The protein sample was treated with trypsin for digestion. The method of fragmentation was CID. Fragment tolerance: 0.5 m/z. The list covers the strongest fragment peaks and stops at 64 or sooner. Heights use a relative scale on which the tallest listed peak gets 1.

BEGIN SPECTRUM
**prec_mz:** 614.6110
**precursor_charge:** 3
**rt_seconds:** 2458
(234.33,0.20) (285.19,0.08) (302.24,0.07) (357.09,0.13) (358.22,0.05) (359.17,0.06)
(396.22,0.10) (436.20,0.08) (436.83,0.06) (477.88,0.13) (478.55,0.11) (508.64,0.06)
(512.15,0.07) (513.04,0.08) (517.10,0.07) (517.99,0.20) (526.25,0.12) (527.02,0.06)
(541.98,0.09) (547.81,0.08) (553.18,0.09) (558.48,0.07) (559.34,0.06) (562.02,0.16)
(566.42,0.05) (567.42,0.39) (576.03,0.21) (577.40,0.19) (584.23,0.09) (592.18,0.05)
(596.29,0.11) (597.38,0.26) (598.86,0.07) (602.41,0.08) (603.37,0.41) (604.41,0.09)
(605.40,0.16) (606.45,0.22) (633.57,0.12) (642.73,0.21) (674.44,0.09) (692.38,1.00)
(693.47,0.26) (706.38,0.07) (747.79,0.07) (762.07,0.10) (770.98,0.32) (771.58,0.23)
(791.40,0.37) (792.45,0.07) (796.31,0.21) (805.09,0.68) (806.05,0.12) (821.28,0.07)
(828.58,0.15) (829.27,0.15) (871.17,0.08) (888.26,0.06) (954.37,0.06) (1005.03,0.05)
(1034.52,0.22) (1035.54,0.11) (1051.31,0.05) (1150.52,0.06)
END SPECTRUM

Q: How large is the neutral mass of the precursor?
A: 1840.811 Da; that is (m/z − 1.00728) times 3.

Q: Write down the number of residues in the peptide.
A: The peptide is 15 residues long.

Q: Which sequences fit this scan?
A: WDEQSNKYVDVEDSK, high

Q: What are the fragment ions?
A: y2 +SK = 234.33; y5 +VED = 577.40; y6 +D = 692.38; y7 +V = 791.40; y7²⁺ = 396.22; y8 +Y = 954.37; y8²⁺ = 477.88; y9²⁺ +K = 541.98; y10²⁺ +N = 598.86; y11²⁺ +S = 642.73; y12²⁺ +Q = 706.38; y13²⁺ +E = 770.98; y14²⁺ +D = 828.58; b2 +WD = 302.24; b7 = 888.26; b8 +Y = 1051.31; b8²⁺ = 526.25; b9 +V = 1150.52; b9²⁺ = 576.03; b13²⁺ = 805.09; y13-H2O²⁺ = 762.07; b10²⁺ or y11-H2O²⁺ = 633.57; y6+i = 693.47; y7+i = 792.45

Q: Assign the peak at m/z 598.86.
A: The peak at m/z 598.86 is y10²⁺: the last 10 residues (NKYVDVEDSK), charge 2+.

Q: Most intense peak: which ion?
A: The annotation at m/z 692.38 is y6, which stands for the last 6 residues (DVEDSK), charge 1+.

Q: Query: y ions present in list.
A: y2, y5, y6, y7, y8, y9, y10, y11, y12, y13 and y14.

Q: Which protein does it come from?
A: Listeria/Bacterioides repeat-containing protein (SAMN02745229_03511, A0A1M6DFM6, Butyrivibrio fibrisolvens), residues 1370 to 1384.